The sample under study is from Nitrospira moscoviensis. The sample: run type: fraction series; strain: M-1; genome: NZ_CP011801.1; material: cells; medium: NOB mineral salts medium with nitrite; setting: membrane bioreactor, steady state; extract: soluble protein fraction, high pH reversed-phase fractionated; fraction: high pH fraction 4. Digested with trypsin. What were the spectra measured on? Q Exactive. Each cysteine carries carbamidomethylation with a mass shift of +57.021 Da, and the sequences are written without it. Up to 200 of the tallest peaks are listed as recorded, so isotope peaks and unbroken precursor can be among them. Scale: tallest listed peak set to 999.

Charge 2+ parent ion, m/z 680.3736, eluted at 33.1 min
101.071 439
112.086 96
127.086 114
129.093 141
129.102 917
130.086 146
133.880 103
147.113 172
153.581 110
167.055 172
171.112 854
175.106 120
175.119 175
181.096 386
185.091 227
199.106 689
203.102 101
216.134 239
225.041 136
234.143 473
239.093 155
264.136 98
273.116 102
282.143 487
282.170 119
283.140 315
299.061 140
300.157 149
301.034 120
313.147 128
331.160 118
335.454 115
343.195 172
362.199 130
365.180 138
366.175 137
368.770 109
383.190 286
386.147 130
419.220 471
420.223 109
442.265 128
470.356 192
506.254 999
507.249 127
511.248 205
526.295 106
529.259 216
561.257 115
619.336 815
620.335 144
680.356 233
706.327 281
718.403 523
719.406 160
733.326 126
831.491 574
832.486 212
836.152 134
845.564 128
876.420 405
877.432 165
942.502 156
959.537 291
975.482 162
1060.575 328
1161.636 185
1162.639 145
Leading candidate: PTTTQLVISGQSK
Match probability: 99%
Chemical formula: C58H102N16O21
Monoisotopic mass: 1358.7405 Da
Explained intensity: 71%
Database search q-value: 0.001
Residues whose order the peaks leave open: P1-T2
Peak annotations: 101.071 = immonium Q, 129.102 = y1-H2O, 130.086 = y1-NH3, 147.113 = y1, 171.112 = a2, 175.106 = internal TT-CO, 181.096 = b2-H2O, 185.091 = internal TT-H2O, 199.106 = b2, 203.102 = internal TT, 216.134 = y2-H2O, 234.143 = y2, 273.116 = internal SGQ, 282.143 = b3-H2O, 300.157 = b3, 313.147 = internal TTQ-H2O, 331.160 = internal TTQ, 343.195 = internal TQL, 362.199 = y3, 383.190 = b4-H2O, 419.220 = y4, 420.223 = y4 iso1, 442.265 = internal TQLV, 506.254 = y5, 511.248 = b5-H2O, 529.259 = b5, 619.336 = y6, 620.335 = y6 iso1, 718.403 = y7, 719.406 = y7 iso1, 831.491 = y8, 832.486 = y8 iso1, 942.502 = y9-NH3, 959.537 = y9, 1060.575 = y10, 1161.636 = y11, 1162.639 = y11 iso1